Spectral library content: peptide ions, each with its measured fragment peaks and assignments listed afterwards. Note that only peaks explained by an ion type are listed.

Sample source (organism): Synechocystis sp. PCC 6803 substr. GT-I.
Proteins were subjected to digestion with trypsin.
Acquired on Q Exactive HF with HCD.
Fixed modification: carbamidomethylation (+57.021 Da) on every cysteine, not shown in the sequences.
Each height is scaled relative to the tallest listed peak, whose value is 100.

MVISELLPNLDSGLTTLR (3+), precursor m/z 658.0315
175.12 / 17 y1;
184.11 / 9 internal-PN-28;
201.12 / 10 internal-IS;
203.12 / 77 a2;
212.10 / 65 internal-PN;
215.14 / 6 internal-LT;
217.08 / 16 internal-SE;
227.18 / 6 internal-LL;
229.12 / 6 internal-LD;
231.12 / 45 b2;
243.13 / 7 internal-EL;
312.16 / 15 internal-ISE-18;
325.19 / 19 internal-LPN;
330.17 / 47 internal-ISE;
344.20 / 11 b3;
389.25 / 15 y3;
440.21 / 39 internal-PNLD;
443.25 / 26 internal-ISEL;
490.30 / 44 y4;
542.26 / 21 b5-18;
560.27 / 23 b5;
584.82 / 9 y11-18(2+);
585.32 / 18 y11-17(2+);
593.83 / 53 y11(2+);
603.38 / 16 y5;
645.36 / 7 a6;
650.37 / 7 y12(2+);
655.35 / 16 b6-18;
660.40 / 49 y6;
673.36 / 40 b6;
747.44 / 86 y7;
768.43 / 6 b7-18;
786.44 / 15 b7;
844.45 / 9 y8-18;
862.46 / 100 y8;
975.55 / 38 y9;
1072.57 / 7 y10-17;
1089.59 / 29 y10;
1168.63 / 9 y11-18;
1169.63 / 16 y11-17;
1186.64 / 68 y11
Match probability: 99%